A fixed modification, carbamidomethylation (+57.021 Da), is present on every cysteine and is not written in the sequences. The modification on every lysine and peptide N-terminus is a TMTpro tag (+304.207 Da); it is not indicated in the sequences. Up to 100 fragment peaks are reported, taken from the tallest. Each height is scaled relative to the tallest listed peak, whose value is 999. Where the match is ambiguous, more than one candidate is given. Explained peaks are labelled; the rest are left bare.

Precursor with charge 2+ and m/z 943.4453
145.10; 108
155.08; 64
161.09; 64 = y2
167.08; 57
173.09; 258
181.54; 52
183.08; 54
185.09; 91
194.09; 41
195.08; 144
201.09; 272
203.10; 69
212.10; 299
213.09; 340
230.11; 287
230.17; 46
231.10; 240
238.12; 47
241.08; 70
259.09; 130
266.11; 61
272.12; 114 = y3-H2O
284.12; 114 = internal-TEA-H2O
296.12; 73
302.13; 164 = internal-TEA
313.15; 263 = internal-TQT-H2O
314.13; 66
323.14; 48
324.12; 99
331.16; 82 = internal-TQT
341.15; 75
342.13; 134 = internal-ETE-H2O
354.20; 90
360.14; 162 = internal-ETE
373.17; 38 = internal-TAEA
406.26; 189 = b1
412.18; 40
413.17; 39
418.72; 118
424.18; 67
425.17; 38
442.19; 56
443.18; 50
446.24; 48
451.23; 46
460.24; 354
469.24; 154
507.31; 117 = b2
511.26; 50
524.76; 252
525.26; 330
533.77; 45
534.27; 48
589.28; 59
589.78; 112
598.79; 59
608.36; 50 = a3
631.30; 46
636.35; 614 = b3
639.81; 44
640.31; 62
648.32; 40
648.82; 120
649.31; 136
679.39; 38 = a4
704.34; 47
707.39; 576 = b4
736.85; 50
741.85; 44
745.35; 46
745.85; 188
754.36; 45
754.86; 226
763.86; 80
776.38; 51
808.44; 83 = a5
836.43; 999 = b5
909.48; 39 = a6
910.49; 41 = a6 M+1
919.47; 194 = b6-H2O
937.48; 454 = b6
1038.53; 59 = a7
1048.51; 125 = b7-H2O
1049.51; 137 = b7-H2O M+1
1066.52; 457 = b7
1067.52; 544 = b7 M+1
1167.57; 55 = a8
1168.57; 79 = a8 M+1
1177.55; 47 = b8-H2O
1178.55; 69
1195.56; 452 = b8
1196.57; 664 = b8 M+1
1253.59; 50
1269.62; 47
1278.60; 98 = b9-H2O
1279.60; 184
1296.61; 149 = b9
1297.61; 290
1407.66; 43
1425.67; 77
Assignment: TTEAETEETQTAEAA
How sure: confident, 99%
Could also be: none
Modified residues: only the fixed ones
Chemical formula: C70[13C]7H125N17[15N]2O35
Precursor error: -0.0 ppm
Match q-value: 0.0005
Species: Mus musculus
Measured neutral mass: 1884.876 Da
Order not shown by the fragments: Q10-E13

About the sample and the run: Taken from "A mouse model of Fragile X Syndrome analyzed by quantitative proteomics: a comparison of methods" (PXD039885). Sample from Mus musculus. Cleavage enzyme: trypsin. Note that the data were acquired on Orbitrap Eclipse with HCD fragmentation.